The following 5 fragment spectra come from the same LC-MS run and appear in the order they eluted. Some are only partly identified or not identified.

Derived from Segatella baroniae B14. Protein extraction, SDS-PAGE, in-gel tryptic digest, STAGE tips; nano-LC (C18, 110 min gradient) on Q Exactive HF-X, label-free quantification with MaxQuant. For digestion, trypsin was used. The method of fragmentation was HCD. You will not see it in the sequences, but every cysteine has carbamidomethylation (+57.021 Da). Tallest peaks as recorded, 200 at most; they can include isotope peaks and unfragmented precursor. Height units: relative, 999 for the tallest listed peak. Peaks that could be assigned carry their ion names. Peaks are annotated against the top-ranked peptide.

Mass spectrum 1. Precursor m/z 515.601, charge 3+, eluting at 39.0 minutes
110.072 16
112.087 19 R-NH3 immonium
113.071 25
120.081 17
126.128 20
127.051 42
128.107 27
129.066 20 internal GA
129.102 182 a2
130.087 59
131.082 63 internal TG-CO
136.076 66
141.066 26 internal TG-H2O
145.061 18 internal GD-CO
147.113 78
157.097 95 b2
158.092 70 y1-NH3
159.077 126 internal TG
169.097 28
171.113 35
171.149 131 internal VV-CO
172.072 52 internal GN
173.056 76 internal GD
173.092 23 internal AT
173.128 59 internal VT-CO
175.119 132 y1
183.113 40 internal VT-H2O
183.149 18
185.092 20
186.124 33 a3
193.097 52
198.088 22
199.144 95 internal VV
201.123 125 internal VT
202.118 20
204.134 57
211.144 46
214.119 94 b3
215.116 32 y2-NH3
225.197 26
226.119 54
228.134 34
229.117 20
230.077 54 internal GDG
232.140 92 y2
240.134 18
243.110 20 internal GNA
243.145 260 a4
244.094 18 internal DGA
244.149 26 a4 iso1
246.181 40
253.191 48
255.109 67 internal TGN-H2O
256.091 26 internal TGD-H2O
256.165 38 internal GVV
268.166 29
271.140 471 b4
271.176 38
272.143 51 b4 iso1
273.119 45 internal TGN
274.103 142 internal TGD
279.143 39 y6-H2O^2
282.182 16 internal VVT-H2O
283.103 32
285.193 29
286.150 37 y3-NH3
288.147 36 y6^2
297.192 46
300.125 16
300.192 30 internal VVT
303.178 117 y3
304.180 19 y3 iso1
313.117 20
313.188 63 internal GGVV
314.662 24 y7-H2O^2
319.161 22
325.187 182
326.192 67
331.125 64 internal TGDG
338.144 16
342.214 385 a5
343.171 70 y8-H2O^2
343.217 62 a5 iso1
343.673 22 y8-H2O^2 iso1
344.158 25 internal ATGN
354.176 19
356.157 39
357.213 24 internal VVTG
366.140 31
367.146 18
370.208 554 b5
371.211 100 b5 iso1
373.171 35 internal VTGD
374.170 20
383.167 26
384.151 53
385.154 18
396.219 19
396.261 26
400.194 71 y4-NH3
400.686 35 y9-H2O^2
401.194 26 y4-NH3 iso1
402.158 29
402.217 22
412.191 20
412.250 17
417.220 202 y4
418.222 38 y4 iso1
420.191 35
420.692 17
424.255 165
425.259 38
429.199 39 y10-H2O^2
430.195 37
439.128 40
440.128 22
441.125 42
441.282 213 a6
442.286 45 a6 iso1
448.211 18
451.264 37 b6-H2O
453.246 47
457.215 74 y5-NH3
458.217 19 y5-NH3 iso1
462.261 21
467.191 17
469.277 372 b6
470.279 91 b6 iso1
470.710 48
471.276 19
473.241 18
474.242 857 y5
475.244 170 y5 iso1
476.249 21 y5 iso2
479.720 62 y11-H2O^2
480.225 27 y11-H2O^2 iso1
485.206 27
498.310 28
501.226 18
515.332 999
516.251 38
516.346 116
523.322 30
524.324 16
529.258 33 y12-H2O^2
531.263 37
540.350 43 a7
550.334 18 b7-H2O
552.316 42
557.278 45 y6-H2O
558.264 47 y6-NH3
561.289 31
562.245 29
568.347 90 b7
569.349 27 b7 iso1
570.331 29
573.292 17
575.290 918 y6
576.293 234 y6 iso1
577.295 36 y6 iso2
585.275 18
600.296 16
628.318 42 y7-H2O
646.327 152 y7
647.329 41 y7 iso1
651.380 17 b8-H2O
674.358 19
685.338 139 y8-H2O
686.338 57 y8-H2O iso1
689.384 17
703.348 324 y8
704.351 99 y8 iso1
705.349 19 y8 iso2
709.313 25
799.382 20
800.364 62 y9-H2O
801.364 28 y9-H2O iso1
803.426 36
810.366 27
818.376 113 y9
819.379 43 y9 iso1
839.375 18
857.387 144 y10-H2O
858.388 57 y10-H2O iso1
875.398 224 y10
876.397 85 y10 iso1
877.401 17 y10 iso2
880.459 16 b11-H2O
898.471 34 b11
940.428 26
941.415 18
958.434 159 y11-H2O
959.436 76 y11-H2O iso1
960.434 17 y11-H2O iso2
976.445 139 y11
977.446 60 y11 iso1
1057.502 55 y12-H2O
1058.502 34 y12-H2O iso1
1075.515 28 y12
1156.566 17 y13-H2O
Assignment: VGGGVVVTGDGATGNAGR isolated at M+1 [high, 99%]

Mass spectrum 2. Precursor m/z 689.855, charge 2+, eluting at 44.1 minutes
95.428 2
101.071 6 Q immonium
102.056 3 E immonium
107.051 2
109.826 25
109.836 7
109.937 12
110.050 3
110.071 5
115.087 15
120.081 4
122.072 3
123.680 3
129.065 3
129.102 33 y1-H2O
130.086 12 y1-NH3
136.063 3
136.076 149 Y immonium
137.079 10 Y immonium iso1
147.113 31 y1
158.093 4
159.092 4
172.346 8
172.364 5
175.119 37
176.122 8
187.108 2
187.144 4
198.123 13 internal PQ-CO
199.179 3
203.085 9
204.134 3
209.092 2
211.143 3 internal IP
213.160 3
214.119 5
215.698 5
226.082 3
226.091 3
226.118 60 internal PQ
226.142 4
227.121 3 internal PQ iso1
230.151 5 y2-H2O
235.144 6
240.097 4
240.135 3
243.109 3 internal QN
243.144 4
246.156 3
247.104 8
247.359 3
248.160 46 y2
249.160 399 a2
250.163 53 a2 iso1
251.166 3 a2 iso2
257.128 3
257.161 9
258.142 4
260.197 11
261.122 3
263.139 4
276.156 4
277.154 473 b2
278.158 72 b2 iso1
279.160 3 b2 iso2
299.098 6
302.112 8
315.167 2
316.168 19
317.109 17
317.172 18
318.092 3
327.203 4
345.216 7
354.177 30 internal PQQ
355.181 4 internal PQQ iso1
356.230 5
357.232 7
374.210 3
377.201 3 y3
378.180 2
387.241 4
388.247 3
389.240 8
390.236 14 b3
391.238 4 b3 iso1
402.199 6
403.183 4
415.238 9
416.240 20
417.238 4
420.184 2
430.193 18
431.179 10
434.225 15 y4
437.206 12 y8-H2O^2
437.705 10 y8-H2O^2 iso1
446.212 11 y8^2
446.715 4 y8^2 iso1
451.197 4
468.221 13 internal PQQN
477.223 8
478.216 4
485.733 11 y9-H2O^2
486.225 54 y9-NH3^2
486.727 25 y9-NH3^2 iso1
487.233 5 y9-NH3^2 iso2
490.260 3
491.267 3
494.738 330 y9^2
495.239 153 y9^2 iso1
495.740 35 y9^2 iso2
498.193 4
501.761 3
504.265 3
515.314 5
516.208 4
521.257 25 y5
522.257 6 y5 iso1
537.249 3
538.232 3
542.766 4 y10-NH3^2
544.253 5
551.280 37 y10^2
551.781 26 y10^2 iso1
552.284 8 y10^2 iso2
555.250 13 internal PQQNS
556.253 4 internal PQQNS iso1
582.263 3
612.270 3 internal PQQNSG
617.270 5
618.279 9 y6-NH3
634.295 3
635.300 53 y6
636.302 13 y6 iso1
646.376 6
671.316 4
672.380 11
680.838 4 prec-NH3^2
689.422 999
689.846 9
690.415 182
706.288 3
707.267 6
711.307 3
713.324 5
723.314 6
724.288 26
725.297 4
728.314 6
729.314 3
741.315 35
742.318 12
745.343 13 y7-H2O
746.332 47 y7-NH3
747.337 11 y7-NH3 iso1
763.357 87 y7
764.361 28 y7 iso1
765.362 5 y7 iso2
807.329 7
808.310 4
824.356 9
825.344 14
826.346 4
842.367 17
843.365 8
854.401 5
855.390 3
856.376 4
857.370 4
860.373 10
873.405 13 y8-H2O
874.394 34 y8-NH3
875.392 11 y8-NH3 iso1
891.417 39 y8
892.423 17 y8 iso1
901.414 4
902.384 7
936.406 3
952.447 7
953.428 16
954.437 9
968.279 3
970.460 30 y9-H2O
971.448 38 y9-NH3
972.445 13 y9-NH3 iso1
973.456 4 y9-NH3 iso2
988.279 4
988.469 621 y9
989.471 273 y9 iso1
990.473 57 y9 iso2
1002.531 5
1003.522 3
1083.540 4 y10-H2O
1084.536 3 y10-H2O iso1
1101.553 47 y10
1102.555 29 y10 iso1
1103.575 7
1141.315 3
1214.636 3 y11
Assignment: YLIPQQNSGETK isolated at M+1 [high, 99%]

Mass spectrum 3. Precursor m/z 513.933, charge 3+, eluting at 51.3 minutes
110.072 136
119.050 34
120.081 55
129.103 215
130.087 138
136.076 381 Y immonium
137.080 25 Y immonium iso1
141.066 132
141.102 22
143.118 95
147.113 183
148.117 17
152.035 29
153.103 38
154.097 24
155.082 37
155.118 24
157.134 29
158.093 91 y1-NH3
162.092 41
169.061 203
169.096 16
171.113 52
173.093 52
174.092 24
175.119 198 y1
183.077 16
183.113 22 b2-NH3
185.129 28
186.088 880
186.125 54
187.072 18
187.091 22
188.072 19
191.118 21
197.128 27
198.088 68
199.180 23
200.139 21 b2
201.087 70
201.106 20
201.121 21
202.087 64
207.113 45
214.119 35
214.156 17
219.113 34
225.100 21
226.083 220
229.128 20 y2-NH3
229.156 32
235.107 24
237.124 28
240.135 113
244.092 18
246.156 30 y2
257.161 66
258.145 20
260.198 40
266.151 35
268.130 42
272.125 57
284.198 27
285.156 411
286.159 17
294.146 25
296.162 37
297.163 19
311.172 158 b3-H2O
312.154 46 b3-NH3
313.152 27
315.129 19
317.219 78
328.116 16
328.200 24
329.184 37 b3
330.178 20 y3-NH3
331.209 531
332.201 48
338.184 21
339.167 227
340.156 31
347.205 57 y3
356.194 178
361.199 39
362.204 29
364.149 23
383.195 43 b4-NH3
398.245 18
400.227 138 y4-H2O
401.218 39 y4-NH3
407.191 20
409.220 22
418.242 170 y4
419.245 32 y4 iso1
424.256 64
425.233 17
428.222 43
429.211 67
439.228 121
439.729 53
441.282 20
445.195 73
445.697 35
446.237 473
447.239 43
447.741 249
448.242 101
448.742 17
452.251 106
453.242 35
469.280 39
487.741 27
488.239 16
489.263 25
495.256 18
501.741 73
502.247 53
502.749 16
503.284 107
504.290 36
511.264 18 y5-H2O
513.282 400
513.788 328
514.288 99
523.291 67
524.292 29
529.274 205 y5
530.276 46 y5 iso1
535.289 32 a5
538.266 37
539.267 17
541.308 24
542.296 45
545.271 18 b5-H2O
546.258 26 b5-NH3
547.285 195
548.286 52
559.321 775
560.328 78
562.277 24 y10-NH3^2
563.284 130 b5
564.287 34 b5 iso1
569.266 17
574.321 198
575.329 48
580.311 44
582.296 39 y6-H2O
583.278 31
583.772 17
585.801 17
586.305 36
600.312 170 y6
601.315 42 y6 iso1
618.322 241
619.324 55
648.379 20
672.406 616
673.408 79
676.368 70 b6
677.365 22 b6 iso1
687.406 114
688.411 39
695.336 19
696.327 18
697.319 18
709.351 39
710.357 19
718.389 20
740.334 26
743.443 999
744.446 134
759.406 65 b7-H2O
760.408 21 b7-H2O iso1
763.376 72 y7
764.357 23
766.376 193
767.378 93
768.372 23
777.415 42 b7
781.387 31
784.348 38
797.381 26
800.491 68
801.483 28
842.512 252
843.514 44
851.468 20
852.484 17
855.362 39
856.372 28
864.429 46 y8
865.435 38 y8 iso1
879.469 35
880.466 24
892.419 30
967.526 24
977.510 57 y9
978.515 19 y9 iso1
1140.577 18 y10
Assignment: KAEAYLTYAE[Dehydrated]ATAR [very low, 35%]; alternatively KAEAYLT[Dehydrated]YAEATAR [very low, 25%]
Localization is not certain.

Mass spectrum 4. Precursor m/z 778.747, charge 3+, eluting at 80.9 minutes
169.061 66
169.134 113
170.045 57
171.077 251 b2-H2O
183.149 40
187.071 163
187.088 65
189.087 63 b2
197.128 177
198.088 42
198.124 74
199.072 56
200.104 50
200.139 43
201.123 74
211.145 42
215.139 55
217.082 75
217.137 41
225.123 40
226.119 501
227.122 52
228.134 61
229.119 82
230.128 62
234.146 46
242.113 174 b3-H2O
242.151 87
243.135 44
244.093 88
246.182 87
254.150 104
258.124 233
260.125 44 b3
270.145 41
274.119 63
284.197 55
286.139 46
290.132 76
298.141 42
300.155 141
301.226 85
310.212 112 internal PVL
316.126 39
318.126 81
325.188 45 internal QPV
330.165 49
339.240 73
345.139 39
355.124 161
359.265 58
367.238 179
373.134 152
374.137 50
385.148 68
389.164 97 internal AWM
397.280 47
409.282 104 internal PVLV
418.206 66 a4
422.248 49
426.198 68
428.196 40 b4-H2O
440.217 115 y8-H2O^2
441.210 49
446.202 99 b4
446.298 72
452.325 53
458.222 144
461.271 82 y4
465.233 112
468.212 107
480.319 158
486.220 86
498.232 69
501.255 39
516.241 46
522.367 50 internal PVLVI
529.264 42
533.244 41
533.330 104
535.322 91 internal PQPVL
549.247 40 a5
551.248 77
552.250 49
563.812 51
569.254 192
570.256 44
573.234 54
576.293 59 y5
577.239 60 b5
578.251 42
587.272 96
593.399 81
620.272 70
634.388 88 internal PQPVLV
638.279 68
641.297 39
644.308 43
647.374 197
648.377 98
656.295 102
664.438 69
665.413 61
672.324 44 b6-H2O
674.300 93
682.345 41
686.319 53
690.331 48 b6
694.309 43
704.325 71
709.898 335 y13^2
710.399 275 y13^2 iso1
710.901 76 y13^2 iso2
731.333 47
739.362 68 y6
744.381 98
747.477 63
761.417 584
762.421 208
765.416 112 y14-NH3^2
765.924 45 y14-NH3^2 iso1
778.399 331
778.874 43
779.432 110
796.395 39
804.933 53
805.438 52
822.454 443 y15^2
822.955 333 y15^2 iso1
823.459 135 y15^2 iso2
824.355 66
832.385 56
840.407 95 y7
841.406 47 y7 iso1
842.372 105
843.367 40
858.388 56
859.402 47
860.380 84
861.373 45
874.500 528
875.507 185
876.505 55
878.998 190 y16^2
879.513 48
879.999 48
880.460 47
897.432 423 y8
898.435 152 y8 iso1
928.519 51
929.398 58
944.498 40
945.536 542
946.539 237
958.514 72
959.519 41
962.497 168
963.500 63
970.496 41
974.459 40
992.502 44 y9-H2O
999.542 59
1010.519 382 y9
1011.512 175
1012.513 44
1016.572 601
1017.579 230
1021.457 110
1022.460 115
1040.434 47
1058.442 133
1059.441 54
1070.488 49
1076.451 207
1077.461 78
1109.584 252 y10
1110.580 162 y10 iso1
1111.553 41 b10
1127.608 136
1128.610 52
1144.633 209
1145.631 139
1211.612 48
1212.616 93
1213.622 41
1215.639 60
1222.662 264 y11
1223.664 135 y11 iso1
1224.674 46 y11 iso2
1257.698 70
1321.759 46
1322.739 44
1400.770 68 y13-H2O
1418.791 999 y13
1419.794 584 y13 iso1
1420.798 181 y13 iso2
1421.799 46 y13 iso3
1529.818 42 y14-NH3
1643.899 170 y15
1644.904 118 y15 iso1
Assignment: STAWMLPQPVLVIGTYDKEGK isolated at M+1 [high, 99%]

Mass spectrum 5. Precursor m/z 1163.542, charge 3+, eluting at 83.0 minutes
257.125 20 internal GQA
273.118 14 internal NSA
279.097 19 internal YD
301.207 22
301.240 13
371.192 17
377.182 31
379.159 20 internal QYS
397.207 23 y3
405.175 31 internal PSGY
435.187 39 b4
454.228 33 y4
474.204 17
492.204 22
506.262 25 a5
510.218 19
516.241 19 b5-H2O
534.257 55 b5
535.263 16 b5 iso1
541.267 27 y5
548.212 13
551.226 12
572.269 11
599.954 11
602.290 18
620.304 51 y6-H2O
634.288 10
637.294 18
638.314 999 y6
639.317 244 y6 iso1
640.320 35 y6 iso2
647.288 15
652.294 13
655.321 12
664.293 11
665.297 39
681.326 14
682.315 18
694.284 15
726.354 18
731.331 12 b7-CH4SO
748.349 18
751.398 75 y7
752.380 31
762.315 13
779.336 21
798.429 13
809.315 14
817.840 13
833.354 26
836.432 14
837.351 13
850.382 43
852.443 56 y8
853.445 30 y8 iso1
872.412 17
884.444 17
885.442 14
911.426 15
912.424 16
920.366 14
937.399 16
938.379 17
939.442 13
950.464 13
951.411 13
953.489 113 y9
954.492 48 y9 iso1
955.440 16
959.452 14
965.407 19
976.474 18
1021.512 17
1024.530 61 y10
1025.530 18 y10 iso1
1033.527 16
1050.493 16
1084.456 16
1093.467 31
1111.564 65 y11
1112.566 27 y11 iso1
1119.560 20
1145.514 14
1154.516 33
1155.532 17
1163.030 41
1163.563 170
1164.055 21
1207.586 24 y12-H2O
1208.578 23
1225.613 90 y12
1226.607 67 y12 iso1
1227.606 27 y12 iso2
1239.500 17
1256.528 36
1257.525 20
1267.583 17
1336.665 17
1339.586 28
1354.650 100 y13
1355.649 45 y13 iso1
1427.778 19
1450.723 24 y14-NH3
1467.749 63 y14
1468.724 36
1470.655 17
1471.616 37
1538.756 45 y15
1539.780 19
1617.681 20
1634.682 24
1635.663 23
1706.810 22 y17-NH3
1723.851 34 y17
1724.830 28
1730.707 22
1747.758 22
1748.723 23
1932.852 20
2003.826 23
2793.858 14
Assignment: GVYDVM[Oxidation]NADQYSQYLGQALENSATTIPSGYSK isolated at M+2 [fairly high, 90%]; alternatively GVYDVM[Oxidation]N[Deamidated]ADQYSQYLGQALENSATTIPSGYSK isolated at M+1 [very low, 5%]
The 1 Da shift has two readings: isotope or deamidation.